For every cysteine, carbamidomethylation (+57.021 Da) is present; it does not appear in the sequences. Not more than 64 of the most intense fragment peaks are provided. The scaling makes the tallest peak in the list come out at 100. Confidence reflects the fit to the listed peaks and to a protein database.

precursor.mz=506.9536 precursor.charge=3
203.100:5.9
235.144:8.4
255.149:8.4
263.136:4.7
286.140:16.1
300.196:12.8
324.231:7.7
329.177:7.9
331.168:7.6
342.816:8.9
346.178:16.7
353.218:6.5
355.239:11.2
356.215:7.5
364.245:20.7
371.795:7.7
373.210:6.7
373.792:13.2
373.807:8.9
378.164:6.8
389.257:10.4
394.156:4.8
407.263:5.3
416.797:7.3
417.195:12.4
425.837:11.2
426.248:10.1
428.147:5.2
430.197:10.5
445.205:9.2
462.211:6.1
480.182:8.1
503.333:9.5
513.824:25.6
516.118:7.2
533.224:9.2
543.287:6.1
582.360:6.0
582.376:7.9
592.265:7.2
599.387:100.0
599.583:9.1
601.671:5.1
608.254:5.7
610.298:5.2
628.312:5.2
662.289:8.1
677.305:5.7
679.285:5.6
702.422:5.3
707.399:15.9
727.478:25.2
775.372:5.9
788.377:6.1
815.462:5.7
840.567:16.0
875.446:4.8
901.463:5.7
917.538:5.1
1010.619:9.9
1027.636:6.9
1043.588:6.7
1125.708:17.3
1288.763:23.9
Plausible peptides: {"TEYVDALKPLLTR": "99%"}
Elemental formula: C69H115N17O21
Calculated monoisotopic mass: 1517.8453 Da
Error: -4.2 ppm
Intensity explained: 47%
Cleavages seen: 8 of 12
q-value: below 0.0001
Protein match: Uronate isomerase (uxaC, B8H5V4)
Measured neutral mass: 1517.839 Da
Residues the ladder does not order: T1-E2, P9-L10, L11-R13
Labelled peaks: 389.257 (y3), 599.387 (y5), 300.196 (y5 2+), 727.478 (y6), 364.245 (y6 2+), 840.567 (y7), 513.824 (y9 2+), 1125.708 (y10), 1288.763 (y11), 394.156 (b3), 608.254 (b5), 679.285 (b6), 582.360 (y5-NH3), 355.239 (y6-H2O 2+), 203.100 (a2), 286.140 (int VDA), 324.231 (int PLL), 378.164 (int YVD)

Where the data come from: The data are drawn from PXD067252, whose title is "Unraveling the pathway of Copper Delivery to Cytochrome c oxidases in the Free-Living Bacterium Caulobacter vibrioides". Taxonomy: Caulobacter vibrioides NA1000. The sample: strain: NA1000; material: whole cells. The digestion used trypsin. What were the spectra measured on? timsTOF Pro.